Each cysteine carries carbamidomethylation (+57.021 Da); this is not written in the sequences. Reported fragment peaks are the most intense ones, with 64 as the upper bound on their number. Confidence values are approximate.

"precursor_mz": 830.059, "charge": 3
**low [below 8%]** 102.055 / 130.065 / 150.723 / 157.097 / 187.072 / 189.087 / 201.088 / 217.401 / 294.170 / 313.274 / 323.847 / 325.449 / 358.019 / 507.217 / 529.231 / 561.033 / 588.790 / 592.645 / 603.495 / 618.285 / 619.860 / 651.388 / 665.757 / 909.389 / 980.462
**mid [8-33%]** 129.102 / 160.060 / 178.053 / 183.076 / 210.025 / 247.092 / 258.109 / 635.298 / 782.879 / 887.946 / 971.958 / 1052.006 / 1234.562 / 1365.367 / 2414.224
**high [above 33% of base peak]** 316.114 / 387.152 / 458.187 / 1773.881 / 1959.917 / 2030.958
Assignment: [Acetyl]-SADAAAGEPLPRLCCLEKGPNGY
Posterior probability: 90%
Formula: C105H166N30O36S2
Monoisotopic mass: 2487.1522 Da
Matched intensity: 62%
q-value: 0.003
Order taken from the database: S1-A2, G7-E8, P9-K18, G19-Y23
Peaks accounted for: 102.055 -> a1, 183.076 -> b2-H2O, 187.072 -> internal AD, 201.088 -> b2, 258.109 -> internal ADA, 316.114 -> b3, 387.152 -> b4, 458.187 -> b5, 507.217 -> y5, 529.231 -> b6, 618.285 -> y6-NH3, 971.958 -> y17-NH3^2+, 980.462 -> y17^2+, 1773.881 -> y15, 1959.917 -> y17, 2030.958 -> y18

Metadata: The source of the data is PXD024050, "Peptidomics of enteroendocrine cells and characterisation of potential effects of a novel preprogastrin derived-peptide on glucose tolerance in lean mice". Sampled organism(s): Mus musculus. The analysis was done without digesting the sample with a protease. The peptides were measured on Q Exactive.